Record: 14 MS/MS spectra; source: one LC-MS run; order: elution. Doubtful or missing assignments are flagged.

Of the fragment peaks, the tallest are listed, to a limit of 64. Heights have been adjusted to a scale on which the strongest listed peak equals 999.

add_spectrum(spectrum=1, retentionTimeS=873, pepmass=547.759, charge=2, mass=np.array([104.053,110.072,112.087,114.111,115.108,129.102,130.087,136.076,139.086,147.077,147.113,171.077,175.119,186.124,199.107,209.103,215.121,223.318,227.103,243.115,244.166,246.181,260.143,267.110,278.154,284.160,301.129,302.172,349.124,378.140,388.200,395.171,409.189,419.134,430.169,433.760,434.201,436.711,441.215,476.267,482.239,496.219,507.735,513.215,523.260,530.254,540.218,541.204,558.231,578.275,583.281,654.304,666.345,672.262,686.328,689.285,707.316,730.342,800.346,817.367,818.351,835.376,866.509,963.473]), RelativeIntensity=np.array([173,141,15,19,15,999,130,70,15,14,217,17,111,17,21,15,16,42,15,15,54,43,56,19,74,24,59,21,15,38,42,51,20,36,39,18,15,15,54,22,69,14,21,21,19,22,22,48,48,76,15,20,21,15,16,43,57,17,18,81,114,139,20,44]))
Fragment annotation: 147.113 -> y1, 278.154 -> y2, 441.215 -> y3, 578.275 -> y4, 707.316 -> y5, 835.376 -> y6, 963.473 -> y7, 482.239 -> y7²⁺, 260.143 -> b2, 388.200 -> b3, 654.304 -> b5, 817.367 -> b6, 409.189 -> b6²⁺, 129.102 -> y1-H2O, 130.087 -> y1-NH3, 818.351 -> y6-NH3, 243.115 -> b2-NH3, 800.346 -> b6-NH3, 267.110 -> int(EH), 301.129 -> int(HY), 430.169 -> int(EHY), 523.260 -> int(KQEH), 558.231 -> int(QEHY), 104.053 -> immonium M, 110.072 -> immonium H, 136.076 -> immonium Y
Candidate sequences: {"MKQEHYMK": "99%"}

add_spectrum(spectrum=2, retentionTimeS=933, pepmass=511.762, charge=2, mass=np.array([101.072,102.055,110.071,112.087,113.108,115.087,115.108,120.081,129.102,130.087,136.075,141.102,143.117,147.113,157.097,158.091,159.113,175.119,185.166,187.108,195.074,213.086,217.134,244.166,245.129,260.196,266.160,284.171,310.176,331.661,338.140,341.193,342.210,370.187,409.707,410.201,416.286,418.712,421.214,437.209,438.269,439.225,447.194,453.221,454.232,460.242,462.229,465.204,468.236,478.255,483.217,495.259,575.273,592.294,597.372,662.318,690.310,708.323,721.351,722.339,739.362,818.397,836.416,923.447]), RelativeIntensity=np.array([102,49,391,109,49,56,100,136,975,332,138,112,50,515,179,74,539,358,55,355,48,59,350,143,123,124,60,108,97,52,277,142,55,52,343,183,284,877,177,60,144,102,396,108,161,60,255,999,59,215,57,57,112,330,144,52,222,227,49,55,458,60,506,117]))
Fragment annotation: 147.113 -> y1, 284.171 -> y2, 341.193 -> y3, 478.255 -> y4, 592.294 -> y5, 370.187 -> y6²⁺, 836.416 -> y7, 418.712 -> y7²⁺, 923.447 -> y8, 462.229 -> y8²⁺, 187.108 -> b2, 739.362 -> b7, 129.102 -> y1-H2O, 130.087 -> y1-NH3, 266.160 -> y2-H2O, 460.242 -> y4-H2O, 575.273 -> y5-NH3, 410.201 -> y7-NH3²⁺, 453.221 -> y8-H2O²⁺, 721.351 -> b7-H2O, 722.339 -> b7-NH3, 159.113 -> a2, 217.134 -> int(PF-CO), 245.129 -> int(PF), 690.310 -> int(PFNHGH), 110.071 -> immonium H, 120.081 -> immonium F
Candidate sequences: {"VSPFNHGHK": "99%"}

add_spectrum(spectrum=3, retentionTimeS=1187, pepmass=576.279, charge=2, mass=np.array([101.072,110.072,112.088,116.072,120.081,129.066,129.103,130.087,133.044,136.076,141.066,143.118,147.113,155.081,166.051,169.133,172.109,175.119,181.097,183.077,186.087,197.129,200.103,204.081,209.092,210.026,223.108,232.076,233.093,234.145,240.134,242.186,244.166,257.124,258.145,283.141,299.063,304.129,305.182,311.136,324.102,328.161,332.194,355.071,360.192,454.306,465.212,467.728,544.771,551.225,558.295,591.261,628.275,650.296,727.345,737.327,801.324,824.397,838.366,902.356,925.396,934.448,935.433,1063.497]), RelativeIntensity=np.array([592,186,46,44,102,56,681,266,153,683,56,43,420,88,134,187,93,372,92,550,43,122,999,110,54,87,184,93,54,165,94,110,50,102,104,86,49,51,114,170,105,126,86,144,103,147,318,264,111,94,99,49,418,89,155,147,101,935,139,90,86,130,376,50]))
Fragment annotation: 147.113 -> y1, 234.145 -> y2, 305.182 -> y3, 465.212 -> y4, 628.275 -> y5, 727.345 -> y6, 824.397 -> y7, 200.103 -> b2, 328.161 -> b3, 129.103 -> y1-H2O, 130.087 -> y1-NH3, 934.448 -> y8-H2O, 935.433 -> y8-NH3, 467.728 -> y8-H2O²⁺, 1063.497 -> y9-NH3, 183.077 -> b2-NH3, 311.136 -> b3-NH3, 172.109 -> a2, 169.133 -> int(PV-CO), 197.129 -> int(PV), 204.081 -> int(C[Carbamidomethyl]A-CO), 232.076 -> int(C[Carbamidomethyl]A), 257.124 -> int(QQ), 324.102 -> int(YC[Carbamidomethyl]), 360.192 -> int(PVY), 591.261 -> int(PVYC[Carbamidomethyl]A), 101.072 -> immonium Q, 133.044 -> immonium C(cam), 136.076 -> immonium Y
Candidate sequences: {"AQQPVYC[Carbamidomethyl]ASK": "99%"}

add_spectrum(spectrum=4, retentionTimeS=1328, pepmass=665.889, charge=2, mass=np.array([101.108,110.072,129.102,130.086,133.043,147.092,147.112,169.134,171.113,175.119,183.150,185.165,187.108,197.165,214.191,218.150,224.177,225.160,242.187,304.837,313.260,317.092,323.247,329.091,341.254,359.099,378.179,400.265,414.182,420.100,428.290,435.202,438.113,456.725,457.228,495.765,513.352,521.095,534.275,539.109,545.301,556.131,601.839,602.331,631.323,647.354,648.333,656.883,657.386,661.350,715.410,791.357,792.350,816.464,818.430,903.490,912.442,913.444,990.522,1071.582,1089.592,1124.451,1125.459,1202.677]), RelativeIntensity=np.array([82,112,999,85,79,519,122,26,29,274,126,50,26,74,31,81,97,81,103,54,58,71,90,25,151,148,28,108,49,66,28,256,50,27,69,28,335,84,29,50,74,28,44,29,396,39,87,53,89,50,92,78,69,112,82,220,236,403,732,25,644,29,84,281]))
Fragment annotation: 175.119 -> y1, 400.265 -> y3, 513.352 -> y4, 715.410 -> y6, 816.464 -> y7, 903.490 -> y8, 990.522 -> y9, 495.765 -> y9²⁺, 1089.592 -> y10, 545.301 -> y10²⁺, 1202.677 -> y11, 601.839 -> y11²⁺, 242.187 -> b2, 341.254 -> b3, 428.290 -> b4, 818.430 -> b8, 1071.582 -> y10-H2O, 224.177 -> b2-H2O, 225.160 -> b2-NH3, 323.247 -> b3-H2O, 101.108 -> a1, 214.191 -> a2, 313.260 -> a3, 656.883 -> prec-H2O²⁺, 187.108 -> int(VS)
Candidate sequences: {"KLVSSTSDLPKR": "99%"}

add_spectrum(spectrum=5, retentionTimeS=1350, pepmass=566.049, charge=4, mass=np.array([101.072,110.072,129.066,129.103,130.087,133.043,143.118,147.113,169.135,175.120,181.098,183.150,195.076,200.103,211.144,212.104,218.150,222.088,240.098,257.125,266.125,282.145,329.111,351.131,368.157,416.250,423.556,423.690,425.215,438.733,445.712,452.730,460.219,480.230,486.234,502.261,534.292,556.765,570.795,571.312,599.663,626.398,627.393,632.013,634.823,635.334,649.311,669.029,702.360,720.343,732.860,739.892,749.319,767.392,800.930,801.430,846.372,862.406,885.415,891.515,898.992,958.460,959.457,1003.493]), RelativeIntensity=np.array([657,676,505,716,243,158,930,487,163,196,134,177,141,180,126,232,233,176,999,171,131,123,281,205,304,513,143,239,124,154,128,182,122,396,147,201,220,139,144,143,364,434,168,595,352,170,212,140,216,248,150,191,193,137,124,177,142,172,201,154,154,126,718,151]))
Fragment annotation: 147.113 -> y1, 218.150 -> y2, 416.250 -> y4, 891.515 -> y8, 800.930 -> y14²⁺, 534.292 -> y14³⁺, 898.992 -> y16²⁺, 599.663 -> y16³⁺, 632.013 -> y17³⁺, 240.098 -> b2, 368.157 -> b3, 129.103 -> y1-H2O, 130.087 -> y1-NH3, 222.088 -> b2-H2O, 351.131 -> b3-NH3, 212.104 -> a2, 101.072 -> immonium Q, 110.072 -> immonium H, 801.430 -> y14²⁺ 13C
Candidate sequences: {"[Gln->pyro-Glu]-QQQPPVHAQHHVHQPLPTAK": "90%"}

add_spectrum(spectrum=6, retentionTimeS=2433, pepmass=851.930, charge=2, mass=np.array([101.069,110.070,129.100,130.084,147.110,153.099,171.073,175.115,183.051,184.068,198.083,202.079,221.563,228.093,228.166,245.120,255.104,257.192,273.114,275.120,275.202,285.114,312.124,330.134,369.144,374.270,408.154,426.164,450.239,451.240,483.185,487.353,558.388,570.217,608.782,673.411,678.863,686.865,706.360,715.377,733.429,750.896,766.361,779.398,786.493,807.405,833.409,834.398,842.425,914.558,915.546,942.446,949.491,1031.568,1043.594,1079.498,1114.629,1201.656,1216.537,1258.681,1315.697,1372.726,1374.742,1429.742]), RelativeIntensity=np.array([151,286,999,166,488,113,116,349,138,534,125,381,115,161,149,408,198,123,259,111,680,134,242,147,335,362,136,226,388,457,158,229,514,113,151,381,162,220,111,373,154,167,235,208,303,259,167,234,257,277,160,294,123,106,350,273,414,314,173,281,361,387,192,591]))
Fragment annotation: 147.110 -> y1, 275.202 -> y2, 374.270 -> y3, 487.353 -> y4, 558.388 -> y5, 673.411 -> y6, 786.493 -> y7, 914.558 -> y8, 1043.594 -> y9, 1114.629 -> y10, 1201.656 -> y11, 1258.681 -> y12, 1315.697 -> y13, 1372.726 -> y14, 686.865 -> y14²⁺, 1429.742 -> y15, 715.377 -> y15²⁺, 750.896 -> y16²⁺, 779.398 -> y17²⁺, 202.079 -> b3, 273.114 -> b4, 330.134 -> b5, 129.100 -> y1-H2O, 130.084 -> y1-NH3, 257.192 -> y2-H2O, 706.360 -> y15-H2O²⁺, 184.068 -> b3-H2O, 255.104 -> b4-H2O, 312.124 -> b5-H2O, 369.144 -> b6-H2O, 426.164 -> b7-H2O, 483.185 -> b8-H2O, 570.217 -> b9-H2O, 245.120 -> a4, 842.425 -> prec-H2O²⁺, 228.166 -> int(VK), 101.069 -> immonium Q
Candidate sequences: {"GSGAGGGGSAEQLDALVKK picked at isotope +1": "90%"}

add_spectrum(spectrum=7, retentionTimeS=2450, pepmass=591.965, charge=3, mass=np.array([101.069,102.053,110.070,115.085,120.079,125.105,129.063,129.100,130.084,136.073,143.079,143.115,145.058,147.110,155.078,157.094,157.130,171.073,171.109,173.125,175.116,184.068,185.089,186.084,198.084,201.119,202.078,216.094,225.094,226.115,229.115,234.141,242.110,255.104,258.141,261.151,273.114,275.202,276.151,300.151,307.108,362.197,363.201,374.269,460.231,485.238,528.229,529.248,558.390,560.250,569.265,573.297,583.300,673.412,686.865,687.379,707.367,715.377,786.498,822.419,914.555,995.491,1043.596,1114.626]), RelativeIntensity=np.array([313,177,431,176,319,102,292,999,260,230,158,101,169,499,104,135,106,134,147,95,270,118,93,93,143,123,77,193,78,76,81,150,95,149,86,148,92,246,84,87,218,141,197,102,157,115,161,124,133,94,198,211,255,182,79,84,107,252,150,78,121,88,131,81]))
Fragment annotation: 147.110 -> y1, 275.202 -> y2, 374.269 -> y3, 558.390 -> y5, 673.412 -> y6, 786.498 -> y7, 914.555 -> y8, 1043.596 -> y9, 1114.626 -> y10, 686.865 -> y14²⁺, 715.377 -> y15²⁺, 129.063 -> b2, 216.094 -> b3, 273.114 -> b4, 129.100 -> y1-H2O, 130.084 -> y1-NH3, 198.084 -> b3-H2O, 255.104 -> b4-H2O, 101.069 -> a2, 184.068 -> int(GSG-H2O), 186.084 -> int(GAG), 202.078 -> int(GSG), 300.151 -> int(LDA), 102.053 -> immonium E
Candidate sequences: {"AGSGAGGGGSAEQLDALVKK picked at isotope +1": "90%"}

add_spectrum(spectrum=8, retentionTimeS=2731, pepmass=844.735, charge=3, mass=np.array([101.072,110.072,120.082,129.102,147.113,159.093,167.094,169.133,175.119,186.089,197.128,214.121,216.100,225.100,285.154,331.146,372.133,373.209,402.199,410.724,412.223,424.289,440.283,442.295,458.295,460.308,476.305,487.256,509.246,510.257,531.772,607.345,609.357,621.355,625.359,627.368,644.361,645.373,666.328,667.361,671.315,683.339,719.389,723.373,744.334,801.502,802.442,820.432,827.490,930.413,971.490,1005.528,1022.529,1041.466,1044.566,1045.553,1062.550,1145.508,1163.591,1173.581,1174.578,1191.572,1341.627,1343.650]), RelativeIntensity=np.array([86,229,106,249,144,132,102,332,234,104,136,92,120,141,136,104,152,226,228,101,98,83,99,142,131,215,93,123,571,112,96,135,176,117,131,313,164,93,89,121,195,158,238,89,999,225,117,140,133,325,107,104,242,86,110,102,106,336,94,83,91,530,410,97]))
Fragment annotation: 147.113 -> y1, 373.209 -> y3, 487.256 -> y4, 744.334 -> y6, 930.413 -> y7, 1145.508 -> y9, 1341.627 -> y11, 671.315 -> y11²⁺, 225.100 -> b2, 509.246 -> b5, 719.389 -> b7, 820.432 -> b8, 410.724 -> b8²⁺, 1005.528 -> b10, 1062.550 -> b11, 531.772 -> b11²⁺, 1191.572 -> b12, 129.102 -> y1-H2O, 1041.466 -> y8-NH3, 402.199 -> b8-NH3²⁺, 1173.581 -> b12-H2O, 1163.591 -> a12, 169.133 -> int(PV-CO), 186.089 -> int(GQ), 197.128 -> int(PV), 216.100 -> int(SQ), 285.154 -> int(VGQ), 372.133 -> int(PC[Carbamidomethyl]N), 412.223 -> int(PVSQ), 101.072 -> immonium Q, 110.072 -> immonium H, 159.093 -> immonium W, 1174.578 -> b12-H2O 13C
Candidate sequences: {"HSVGQPLTGQGEPVSQWPC[Carbamidomethyl]NPEK": "99%"}

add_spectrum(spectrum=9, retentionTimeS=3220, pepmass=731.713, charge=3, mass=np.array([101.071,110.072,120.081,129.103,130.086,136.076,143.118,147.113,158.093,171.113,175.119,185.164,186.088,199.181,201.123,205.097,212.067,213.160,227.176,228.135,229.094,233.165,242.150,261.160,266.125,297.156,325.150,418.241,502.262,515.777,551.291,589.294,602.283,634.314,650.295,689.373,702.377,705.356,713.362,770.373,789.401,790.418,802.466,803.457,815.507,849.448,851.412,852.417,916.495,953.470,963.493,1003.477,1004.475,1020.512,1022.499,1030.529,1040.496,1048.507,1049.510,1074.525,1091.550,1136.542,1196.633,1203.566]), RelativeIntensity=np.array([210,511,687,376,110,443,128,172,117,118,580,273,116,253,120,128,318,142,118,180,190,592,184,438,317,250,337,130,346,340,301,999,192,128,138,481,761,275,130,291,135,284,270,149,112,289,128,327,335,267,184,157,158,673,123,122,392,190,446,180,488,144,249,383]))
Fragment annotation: 175.119 -> y1, 502.262 -> y4, 589.294 -> y5, 702.377 -> y6, 849.448 -> y7, 963.493 -> y8, 1020.512 -> y9, 1091.550 -> y10, 266.125 -> b3, 689.373 -> b7, 802.466 -> b8, 916.495 -> b9, 515.777 -> b10²⁺, 551.291 -> b11²⁺, 158.093 -> y1-NH3, 1003.477 -> y9-NH3, 1074.525 -> y10-NH3, 101.071 -> a2, 185.164 -> int(IV-CO), 186.088 -> int(NA), 201.123 -> int(IS), 213.160 -> int(IV), 228.135 -> int(NI), 229.094 -> int(NN), 233.165 -> int(FI-CO), 261.160 -> int(FI), 110.072 -> immonium H, 120.081 -> immonium F, 1004.475 -> y9-NH3 13C
Candidate sequences: {"AGHPNIVINNAAGNFISPTER picked at isotope +1": "90%"}

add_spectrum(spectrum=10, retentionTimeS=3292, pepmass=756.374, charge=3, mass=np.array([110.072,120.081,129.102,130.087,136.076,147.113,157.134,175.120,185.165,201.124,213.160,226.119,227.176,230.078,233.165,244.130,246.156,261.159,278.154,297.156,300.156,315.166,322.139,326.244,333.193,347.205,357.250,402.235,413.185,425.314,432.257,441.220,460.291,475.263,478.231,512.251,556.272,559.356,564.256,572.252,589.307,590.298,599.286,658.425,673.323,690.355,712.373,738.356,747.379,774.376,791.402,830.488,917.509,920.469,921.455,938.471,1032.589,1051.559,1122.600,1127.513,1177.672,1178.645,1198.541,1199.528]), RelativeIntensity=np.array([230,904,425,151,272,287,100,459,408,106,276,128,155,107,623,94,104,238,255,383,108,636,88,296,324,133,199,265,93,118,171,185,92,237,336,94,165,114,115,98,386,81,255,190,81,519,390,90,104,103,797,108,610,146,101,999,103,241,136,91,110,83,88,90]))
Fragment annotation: 175.120 -> y1, 246.156 -> y2, 347.205 -> y3, 475.263 -> y5, 589.307 -> y6, 690.355 -> y7, 791.402 -> y8, 938.471 -> y9, 1051.559 -> y10, 1122.600 -> y11, 213.160 -> b2, 556.272 -> b5, 673.323 -> y7-NH3, 774.376 -> y8-NH3, 920.469 -> y9-H2O, 1127.513 -> b11-H2O, 1198.541 -> b12-H2O, 1199.528 -> b12-NH3, 185.165 -> a2, 226.119 -> int(ATA-H2O), 230.078 -> int(NN[Deamidated]), 233.165 -> int(IF-CO), 244.130 -> int(ATA), 261.159 -> int(IF), 120.081 -> immonium F, 136.076 -> immonium Y
Candidate sequences: {"IVNNN[Deamidated]PYGNGTAIFTTNGATAR": "30%", "IVNN[Deamidated]NPYGNGTAIFTTNGATAR": "30%", "IVN[Deamidated]NNPYGNGTAIFTTNGATAR": "30%", "IVNNNPYGN[Deamidated]GTAIFTTNGATAR": "5%"}

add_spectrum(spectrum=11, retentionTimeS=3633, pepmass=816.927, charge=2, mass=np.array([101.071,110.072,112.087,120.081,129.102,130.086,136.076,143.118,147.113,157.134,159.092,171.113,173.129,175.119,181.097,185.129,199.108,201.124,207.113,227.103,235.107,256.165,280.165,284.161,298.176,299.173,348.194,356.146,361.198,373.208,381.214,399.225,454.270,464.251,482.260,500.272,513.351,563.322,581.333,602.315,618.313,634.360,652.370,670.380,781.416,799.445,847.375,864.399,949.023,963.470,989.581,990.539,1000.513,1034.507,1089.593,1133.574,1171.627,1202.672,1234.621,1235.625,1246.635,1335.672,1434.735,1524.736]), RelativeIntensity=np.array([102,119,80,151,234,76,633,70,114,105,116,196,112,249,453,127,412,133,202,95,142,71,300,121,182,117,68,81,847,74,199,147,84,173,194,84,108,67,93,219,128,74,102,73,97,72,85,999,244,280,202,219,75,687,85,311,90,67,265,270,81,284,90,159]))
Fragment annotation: 175.119 -> y1, 361.198 -> y2, 864.399 -> y7, 963.470 -> y8, 1034.507 -> y9, 1133.574 -> y10, 1234.621 -> y11, 1335.672 -> y12, 1434.735 -> y13, 199.108 -> b2, 298.176 -> b3, 399.225 -> b4, 500.272 -> b5, 670.380 -> b7, 847.375 -> y7-NH3, 181.097 -> b2-H2O, 280.165 -> b3-H2O, 381.214 -> b4-H2O, 482.260 -> b5-H2O, 581.333 -> b6-H2O, 652.370 -> b7-H2O, 171.113 -> a2, 173.129 -> int(TV-CO), 201.124 -> int(TV), 373.208 -> int(TTVA), 112.087 -> immonium R-NH3, 136.076 -> immonium Y, 159.092 -> immonium W, 1235.625 -> y11 13C
Candidate sequences: {"PTVTTVAVPAGYDWR": "99%"}

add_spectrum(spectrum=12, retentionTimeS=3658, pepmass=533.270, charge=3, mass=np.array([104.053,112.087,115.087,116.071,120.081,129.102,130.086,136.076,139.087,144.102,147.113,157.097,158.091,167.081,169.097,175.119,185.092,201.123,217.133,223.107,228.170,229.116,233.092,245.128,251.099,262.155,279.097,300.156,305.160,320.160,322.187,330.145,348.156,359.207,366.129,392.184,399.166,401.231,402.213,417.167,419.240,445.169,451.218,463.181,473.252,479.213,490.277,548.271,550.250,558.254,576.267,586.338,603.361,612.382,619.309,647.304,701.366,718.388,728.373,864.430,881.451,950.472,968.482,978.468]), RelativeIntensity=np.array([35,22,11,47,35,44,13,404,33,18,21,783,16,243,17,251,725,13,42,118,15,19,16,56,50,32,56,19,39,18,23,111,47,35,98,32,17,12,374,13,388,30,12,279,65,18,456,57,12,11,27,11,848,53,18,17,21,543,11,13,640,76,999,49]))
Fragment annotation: 175.119 -> y1, 322.187 -> y2, 419.240 -> y3, 490.277 -> y4, 603.361 -> y5, 718.388 -> y6, 881.451 -> y7, 968.482 -> y8, 158.091 -> y1-NH3, 305.160 -> y2-NH3, 401.231 -> y3-H2O, 402.213 -> y3-NH3, 473.252 -> y4-NH3, 586.338 -> y5-NH3, 701.366 -> y6-NH3, 864.430 -> y7-NH3, 950.472 -> y8-H2O, 157.097 -> int(PS-CO), 167.081 -> int(PS-H2O), 169.097 -> int(AP), 185.092 -> int(PS), 201.123 -> int(DL-CO), 217.133 -> int(PF-CO), 229.116 -> int(DL), 245.128 -> int(PF), 279.097 -> int(YD), 300.156 -> int(DLA), 330.145 -> int(PSY-H2O), 348.156 -> int(PSY), 366.129 -> int(SYD), 392.184 -> int(YDL), 463.181 -> int(PSYD), 479.213 -> int(SYDL), 576.267 -> int(PSYDL), 647.304 -> int(PSYDLA), 104.053 -> immonium M, 112.087 -> immonium R-NH3, 120.081 -> immonium F, 136.076 -> immonium Y
Candidate sequences: {"[Carbamyl]-M[Oxidation]KLTPSYDLAPFR": "90%"}

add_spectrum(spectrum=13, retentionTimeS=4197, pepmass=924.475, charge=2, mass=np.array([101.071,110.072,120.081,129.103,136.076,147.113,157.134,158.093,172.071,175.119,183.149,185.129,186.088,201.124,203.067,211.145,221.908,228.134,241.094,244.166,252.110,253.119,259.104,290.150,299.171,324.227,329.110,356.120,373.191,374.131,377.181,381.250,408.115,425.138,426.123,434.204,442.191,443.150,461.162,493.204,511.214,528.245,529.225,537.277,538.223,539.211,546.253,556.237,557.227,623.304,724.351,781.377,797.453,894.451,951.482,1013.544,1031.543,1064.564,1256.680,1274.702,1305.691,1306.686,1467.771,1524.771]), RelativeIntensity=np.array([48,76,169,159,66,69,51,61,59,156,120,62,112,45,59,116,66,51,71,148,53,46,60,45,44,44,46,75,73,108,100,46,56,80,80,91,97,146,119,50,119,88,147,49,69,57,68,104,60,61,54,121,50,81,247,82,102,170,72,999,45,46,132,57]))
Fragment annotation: 147.113 -> y1, 244.166 -> y2, 623.304 -> y5, 724.351 -> y6, 781.377 -> y7, 894.451 -> y8, 951.482 -> y9, 1064.564 -> y10, 1274.702 -> y12, 203.067 -> b2, 374.131 -> b4, 461.162 -> b5, 129.103 -> y1-H2O, 1256.680 -> y12-H2O, 356.120 -> b4-H2O, 443.150 -> b5-H2O, 556.237 -> b6-H2O, 172.071 -> int(GN), 183.149 -> int(IP-CO), 201.124 -> int(SI), 211.145 -> int(IP), 228.134 -> int(GLG), 241.094 -> int(GNS-H2O), 259.104 -> int(GNS), 324.227 -> int(IPI), 381.250 -> int(PIIG), 136.076 -> immonium Y
Candidate sequences: {"SDGNSIPIIGLGTYSEPK": "99%"}

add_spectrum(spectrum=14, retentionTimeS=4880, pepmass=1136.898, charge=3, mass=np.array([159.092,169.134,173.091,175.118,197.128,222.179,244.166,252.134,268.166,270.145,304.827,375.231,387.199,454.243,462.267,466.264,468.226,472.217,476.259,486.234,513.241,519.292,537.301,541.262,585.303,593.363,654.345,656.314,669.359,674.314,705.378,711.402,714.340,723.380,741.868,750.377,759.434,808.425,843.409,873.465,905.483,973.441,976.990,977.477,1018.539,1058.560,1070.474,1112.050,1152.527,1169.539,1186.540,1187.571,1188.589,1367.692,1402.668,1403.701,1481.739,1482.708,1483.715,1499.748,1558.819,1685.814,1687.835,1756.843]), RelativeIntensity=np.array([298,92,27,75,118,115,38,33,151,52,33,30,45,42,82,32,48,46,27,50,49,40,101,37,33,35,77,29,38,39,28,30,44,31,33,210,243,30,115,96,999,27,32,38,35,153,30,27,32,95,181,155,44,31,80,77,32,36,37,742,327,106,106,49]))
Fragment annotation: 175.118 -> y1, 375.231 -> y3, 462.267 -> y4, 759.434 -> y7, 873.465 -> y8, 1058.560 -> y10, 1402.668 -> y13, 1499.748 -> y14, 750.377 -> y14²⁺, 1685.814 -> y15, 843.409 -> y15²⁺, 1756.843 -> y16, 976.990 -> y18²⁺, 1367.692 -> y26²⁺, 173.091 -> b2, 674.314 -> b6, 973.441 -> b9, 1186.540 -> b11, 585.303 -> y11-H2O²⁺, 1481.739 -> y14-H2O, 1482.708 -> y14-NH3, 741.868 -> y14-NH3²⁺, 656.314 -> b6-H2O, 1070.474 -> b10-NH3, 1169.539 -> b11-NH3, 169.134 -> int(VP-CO), 197.128 -> int(VP), 252.134 -> int(PAT-H2O), 268.166 -> int(VPA), 270.145 -> int(PAT), 454.243 -> int(PVAW), 466.264 -> int(PATPV), 537.301 -> int(PATPVA), 159.092 -> immonium W, 1483.715 -> y14-NH3 13C
Candidate sequences: {"ATSDWLNANNVPATPVAWPSQEGQNPSLSSIR picked at isotope +1": "90%"}

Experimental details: The sample is from Homo sapiens. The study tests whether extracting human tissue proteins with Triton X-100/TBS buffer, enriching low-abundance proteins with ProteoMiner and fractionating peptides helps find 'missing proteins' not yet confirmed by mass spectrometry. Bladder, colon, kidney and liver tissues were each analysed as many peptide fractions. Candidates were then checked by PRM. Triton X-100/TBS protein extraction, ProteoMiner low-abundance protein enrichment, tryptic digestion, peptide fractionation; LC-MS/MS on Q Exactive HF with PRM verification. Conditions of this sample: material: liver tissue; method: LC-MS/MS, Q Exactive HF. How were the ions fragmented? By HCD.